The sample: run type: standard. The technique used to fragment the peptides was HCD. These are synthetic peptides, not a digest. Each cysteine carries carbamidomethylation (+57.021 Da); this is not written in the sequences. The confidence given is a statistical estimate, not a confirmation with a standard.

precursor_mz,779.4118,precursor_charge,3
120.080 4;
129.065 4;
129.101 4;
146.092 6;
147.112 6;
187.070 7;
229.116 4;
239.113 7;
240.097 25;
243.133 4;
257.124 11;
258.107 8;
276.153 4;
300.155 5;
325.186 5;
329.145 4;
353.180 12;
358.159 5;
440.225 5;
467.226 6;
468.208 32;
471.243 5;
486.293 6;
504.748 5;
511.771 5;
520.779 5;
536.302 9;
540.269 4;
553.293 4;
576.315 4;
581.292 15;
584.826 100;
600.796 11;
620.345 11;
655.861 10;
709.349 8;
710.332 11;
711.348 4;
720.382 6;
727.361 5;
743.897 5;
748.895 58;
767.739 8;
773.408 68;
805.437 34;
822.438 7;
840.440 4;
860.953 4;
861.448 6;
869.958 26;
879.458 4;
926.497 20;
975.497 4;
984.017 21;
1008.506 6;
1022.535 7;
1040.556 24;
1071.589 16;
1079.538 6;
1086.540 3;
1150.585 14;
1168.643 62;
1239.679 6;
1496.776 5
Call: QQLDLEIGEAAPPGQRFPLEK (99%)
Elemental formula: C104H166N28O33; Calculated mass: 2335.2172 Da; Cleavages seen: 14 of 20
Matched peaks: 120.080 F immonium; 129.101 y(1)-H2O; 147.112 y(1); 187.070 GE internal; 229.116 LD internal; 239.113 b(2)-H2O; 240.097 b(2)-NH3; 243.133 LE internal; 257.124 b(2); 258.107 GEA internal; 276.153 y(2); 300.155 EIG internal; 329.145 GEAA internal; 353.180 b(3)-NH3; 358.159 DLE internal; 467.226 b(4)-H2O; 468.208 b(4)-NH3; 471.243 LDLE internal; 486.293 y(4); 536.302 y(9)²⁺; 576.315 y(10)-NH3²⁺; 581.292 b(5)-NH3; 584.826 y(10)²⁺; 620.345 y(11)²⁺; 655.861 y(12)²⁺; 709.349 b(6)-H2O; 710.332 b(6)-NH3; 720.382 y(13)²⁺; 727.361 b(6); 748.895 y(14)²⁺; 773.408 parent-H2O³⁺; 805.437 y(15)²⁺; 822.438 b(7)-H2O; 840.440 b(7); 860.953 y(16)-H2O²⁺; 861.448 y(16)-NH3²⁺; 869.958 y(16)²⁺; 879.458 b(8)-H2O; 926.497 y(17)²⁺; 975.497 y(18)-NH3²⁺; 984.017 y(18)²⁺; 1008.506 b(9)-H2O; 1022.535 b(19)-NH3²⁺; 1040.556 y(19)²⁺; 1071.589 y(9); 1079.538 b(10)-H2O; 1150.585 b(11)-H2O; 1168.643 y(10); 1239.679 y(11); 1496.776 y(14)